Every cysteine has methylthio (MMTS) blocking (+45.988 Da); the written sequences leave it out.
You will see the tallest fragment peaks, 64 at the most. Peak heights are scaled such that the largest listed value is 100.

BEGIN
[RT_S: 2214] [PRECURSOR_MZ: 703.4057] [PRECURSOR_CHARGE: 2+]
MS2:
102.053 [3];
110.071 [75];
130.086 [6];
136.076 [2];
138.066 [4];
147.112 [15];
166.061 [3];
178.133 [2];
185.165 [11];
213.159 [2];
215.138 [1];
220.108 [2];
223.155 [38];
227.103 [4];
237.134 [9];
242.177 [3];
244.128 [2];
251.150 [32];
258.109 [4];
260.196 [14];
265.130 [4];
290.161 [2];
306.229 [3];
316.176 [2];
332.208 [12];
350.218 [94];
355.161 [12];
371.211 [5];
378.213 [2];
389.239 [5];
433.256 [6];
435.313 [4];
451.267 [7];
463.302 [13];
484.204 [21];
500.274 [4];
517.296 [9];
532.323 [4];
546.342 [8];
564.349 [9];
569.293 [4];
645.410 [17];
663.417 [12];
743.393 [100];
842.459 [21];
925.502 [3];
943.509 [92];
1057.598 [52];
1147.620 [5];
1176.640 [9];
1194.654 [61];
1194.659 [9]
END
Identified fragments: y6 743.393, b3 350.218, y8 943.509, imm H 110.071, int HI-28 223.155, int HI 251.150, y7 842.459, int PEQE 484.204, b6-18 645.410, y1 147.112, y2 260.196, b4 463.302, b6 663.417, b6^2 332.208, int PEQ 355.161, a2 185.165, b5 564.349, int VH 237.134, y4 517.296, b5-18 546.342, int VHIT 451.267, y1-17 130.086, y3 389.239, y4-17 500.274, int PE 227.103, int EQ 258.109, y8-18 925.502, b2 213.159, int IT 215.138
Potential peptides:
  LVHITVPEQELK [very strong]
Modifications: none | Formula: C64H108N16O19 | Monoisotopic mass: 1404.7977 Da | Share of listed intensity explained: 77% | Bonds covered: 9 of 11 | Order taken from the database: L1-V2, P7-E8

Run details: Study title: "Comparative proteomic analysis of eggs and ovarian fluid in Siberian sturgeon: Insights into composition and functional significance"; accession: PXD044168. The material is from Acipenser baerii. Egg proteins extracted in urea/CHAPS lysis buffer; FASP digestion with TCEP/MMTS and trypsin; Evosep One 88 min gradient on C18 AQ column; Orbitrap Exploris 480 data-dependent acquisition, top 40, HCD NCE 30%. The peptides come from proteins digested with trypsin. Mass spectrometer: Orbitrap Exploris 480.